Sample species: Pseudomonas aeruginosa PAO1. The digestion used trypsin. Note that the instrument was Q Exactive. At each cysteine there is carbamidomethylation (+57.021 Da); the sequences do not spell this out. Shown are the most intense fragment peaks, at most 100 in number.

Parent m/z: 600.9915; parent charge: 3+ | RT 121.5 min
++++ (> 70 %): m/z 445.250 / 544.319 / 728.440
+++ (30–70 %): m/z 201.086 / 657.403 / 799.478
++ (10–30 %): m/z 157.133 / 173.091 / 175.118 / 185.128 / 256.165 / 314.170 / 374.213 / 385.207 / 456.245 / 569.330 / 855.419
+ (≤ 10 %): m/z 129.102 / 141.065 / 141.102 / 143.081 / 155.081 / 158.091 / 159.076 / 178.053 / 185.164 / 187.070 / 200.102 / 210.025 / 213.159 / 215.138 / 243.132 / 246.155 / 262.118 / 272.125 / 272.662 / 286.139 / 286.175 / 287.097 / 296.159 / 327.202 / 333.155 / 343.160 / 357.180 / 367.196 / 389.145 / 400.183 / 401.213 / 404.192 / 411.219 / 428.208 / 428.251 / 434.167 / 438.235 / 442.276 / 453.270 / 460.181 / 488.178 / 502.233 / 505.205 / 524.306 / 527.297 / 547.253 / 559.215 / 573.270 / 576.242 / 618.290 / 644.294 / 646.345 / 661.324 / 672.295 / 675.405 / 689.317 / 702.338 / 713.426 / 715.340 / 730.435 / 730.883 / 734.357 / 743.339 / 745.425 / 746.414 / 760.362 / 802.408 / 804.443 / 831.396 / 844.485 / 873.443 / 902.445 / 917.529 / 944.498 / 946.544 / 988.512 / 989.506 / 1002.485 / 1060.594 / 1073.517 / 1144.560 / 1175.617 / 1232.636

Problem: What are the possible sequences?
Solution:
1. AEIAALGDNFAAIVAQAR (0.99)

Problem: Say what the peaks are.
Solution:
143.081	int AA
157.133	int IA-CO
158.091	y1-NH3
173.091	a2
175.118	y1
185.128	int IA
185.164	int IV-CO
200.102	int AQ
201.086	b2
213.159	int IV
215.138	int EI-CO
243.132	int EI
246.155	y2
256.165	int IAA
262.118	int NF
272.662	y5²⁺
286.139	int LGD
286.175	a3
287.097	int GDN
296.159	b3-H2O
314.170	b3
333.155	int NFA
367.196	b4-H2O
374.213	y3
385.207	b4
400.183	int LGDN
404.192	int NFAA
428.251	a5
434.167	int GDNF
438.235	b5-H2O
445.250	y4
456.245	b5
527.297	y5-NH3
544.319	y5
569.330	b6
657.403	y6
728.440	y7
799.478	y8
855.419	b9
946.544	y9
1002.485	b10
1060.594	y10
1073.517	b11
1144.560	b12
1175.617	y11
1232.636	y12

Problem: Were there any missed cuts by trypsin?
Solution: No, none.